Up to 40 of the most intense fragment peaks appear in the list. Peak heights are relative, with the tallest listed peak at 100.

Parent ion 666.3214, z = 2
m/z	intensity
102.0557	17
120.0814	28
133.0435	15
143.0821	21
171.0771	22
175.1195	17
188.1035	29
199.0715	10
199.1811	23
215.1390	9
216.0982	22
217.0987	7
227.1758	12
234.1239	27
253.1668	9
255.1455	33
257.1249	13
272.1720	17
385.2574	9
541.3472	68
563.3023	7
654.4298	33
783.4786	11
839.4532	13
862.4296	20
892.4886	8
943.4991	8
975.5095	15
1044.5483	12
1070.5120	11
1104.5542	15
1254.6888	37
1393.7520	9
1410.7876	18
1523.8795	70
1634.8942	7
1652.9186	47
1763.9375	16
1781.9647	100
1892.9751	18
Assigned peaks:
- Imm-F, 120.0814
- a2+, 234.1239
- Imm-C(cam), 133.0435
- y7+, 839.4532
- y9+, 1070.5120
- y8-H2O+, 892.4886
- y5+, 563.3023
Suggested sequence: NFC(+57.02)AYLTDTVK [fairly high, 90%]
Modifications: carbamidomethylation on C3
Calculated mass: 1330.6227 Da
Precursor mass error: +4.1 ppm
Backbone bonds with an ion: 3 of 10

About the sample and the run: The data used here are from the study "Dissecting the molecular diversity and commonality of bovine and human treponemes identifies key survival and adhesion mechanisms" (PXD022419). Sample details: material: cell pellet. The sample was digested using trypsin. Note that the instrument was Q Exactive.